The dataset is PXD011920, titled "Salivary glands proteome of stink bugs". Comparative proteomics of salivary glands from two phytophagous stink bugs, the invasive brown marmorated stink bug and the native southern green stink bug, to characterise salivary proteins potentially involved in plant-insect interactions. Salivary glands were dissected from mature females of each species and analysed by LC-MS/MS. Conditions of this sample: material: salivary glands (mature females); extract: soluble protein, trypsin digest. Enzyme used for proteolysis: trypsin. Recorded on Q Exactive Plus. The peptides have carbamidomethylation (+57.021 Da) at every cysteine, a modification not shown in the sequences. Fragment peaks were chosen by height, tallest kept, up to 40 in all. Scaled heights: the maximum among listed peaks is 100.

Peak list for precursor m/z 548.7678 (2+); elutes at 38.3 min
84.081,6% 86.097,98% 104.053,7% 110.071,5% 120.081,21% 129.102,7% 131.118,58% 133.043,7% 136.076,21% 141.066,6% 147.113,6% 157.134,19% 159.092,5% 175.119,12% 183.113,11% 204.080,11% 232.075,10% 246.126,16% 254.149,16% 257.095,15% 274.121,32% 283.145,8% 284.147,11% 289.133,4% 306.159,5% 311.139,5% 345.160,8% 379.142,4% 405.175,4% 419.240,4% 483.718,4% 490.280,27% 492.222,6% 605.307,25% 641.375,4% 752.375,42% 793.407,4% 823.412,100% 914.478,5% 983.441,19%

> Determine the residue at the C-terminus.
It is arginine (R).

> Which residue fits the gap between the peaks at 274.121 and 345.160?
Peak-to-peak difference 71.039; matches alanine (A), residue mass 71.037.

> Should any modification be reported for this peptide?
No modifications to list.

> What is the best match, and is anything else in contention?
LCAFDAIMR
Assignment confidence: 99%

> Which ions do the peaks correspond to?
175.119 is y1 | 306.159 is y2 | 419.240 is y3 | 490.280 is y4 | 605.307 is y5 | 752.375 is y6 | 823.412 is y7 | 983.441 is y8 | 274.121 is b2 | 345.160 is b3 | 492.222 is b4 | 289.133 is y2-NH3 | 246.126 is a2 | 204.080 is int(CA-CO) | 232.075 is int(CA) | 379.142 is int(CAF) | 405.175 is int(AFDA) | 86.097 is imm(L/I) | 104.053 is imm(M) | 120.081 is imm(F) | 133.043 is imm(C(cam))

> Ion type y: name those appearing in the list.
y1, y2, y3, y4, y5, y6, y7 and y8.